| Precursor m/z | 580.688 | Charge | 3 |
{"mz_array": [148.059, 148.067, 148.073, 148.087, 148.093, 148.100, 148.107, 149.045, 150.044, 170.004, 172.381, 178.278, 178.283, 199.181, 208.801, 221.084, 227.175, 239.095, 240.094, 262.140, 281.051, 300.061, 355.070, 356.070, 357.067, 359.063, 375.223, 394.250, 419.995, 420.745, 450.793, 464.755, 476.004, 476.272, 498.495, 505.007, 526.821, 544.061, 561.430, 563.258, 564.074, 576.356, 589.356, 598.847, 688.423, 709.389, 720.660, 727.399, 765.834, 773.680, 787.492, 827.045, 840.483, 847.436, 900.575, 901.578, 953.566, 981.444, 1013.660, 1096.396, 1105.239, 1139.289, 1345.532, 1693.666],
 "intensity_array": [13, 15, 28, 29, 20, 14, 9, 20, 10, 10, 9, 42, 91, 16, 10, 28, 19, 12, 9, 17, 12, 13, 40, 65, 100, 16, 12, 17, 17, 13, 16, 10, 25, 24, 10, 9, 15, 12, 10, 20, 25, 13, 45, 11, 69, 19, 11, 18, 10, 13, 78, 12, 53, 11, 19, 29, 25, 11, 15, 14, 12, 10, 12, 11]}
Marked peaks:
  787.492 y7
  688.423 y6
  840.483 b8
  589.356 y5
  953.566 b9
  476.272 y4
  900.575 y8
  709.389 b7-18
  227.175 b2
  727.399 b7
  394.250 y7^2+
  262.140 y2
  450.793 y8^2+
  199.181 a2
  1013.660 y9
  375.223 y3
Rank 1: LLSQDGILIVVITLDK
Confidence: 99%
Mods: none
Bond coverage: 9 of 15
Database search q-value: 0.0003
Residues the ladder does not order: S3-I7, D15-K16

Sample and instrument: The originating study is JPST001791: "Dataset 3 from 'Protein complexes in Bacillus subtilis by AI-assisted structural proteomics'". Source organism: Bacillus subtilis subsp. subtilis str. 168. Recorded for this sample: strain: 168; material: cells, soluble proteome; treatment: in-cell crosslinking with DSSO; extract: crosslinked peptides enriched by cation exchange and size exclusion chromatography. The sample was digested using trypsin. The peptides were measured on Orbitrap Fusion Lumos.